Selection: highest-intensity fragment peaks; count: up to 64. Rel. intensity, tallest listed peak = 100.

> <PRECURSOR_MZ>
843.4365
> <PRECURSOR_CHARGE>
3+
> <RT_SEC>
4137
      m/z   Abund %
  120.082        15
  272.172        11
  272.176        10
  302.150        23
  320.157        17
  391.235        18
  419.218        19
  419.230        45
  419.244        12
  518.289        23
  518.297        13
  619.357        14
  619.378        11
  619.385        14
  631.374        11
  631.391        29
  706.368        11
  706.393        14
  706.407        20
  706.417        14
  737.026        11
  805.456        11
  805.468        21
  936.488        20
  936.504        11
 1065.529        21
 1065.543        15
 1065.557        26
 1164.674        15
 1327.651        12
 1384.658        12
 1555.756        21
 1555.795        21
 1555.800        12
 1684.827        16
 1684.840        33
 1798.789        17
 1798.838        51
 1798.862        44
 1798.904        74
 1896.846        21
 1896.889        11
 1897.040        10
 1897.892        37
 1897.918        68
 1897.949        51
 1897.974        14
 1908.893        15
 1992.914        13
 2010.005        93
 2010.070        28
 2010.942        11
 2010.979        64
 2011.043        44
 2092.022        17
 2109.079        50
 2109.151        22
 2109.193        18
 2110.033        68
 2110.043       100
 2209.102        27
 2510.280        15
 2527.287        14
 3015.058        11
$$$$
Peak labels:
m/z 120.082: immonium F
m/z 272.172: y2
m/z 302.150: b3-H2O
m/z 320.157: b3
m/z 391.235: a4
m/z 419.230: b4
m/z 518.297: b5
m/z 619.357: y5
m/z 631.374: b6
m/z 706.393: y6
m/z 805.468: y7
m/z 936.504: y8
m/z 1065.557: y9
m/z 1555.756: y14
m/z 1684.827: y15
m/z 1798.862: y16
m/z 1897.918: y17
m/z 2010.979: y18
m/z 2110.043: y19
m/z 2209.102: y20
First choice: ATFVVLVNEGNGYVEMVSPHLPR (prob. 99%)
Modifications: none
Elemental formula: C114H178N30O33S
Theoretical neutral mass: 2527.2893 Da
Share of listed intensity explained: 36%
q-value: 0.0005

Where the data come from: Species sampled: Gossypium hirsutum. Recorded for this sample: material: cottonseed meal protein isolate; treatment: gossypol removal (phosphoric acid in ethanol). Proteins were cut into peptides with trypsin. Spectrometer: TripleTOF 6600.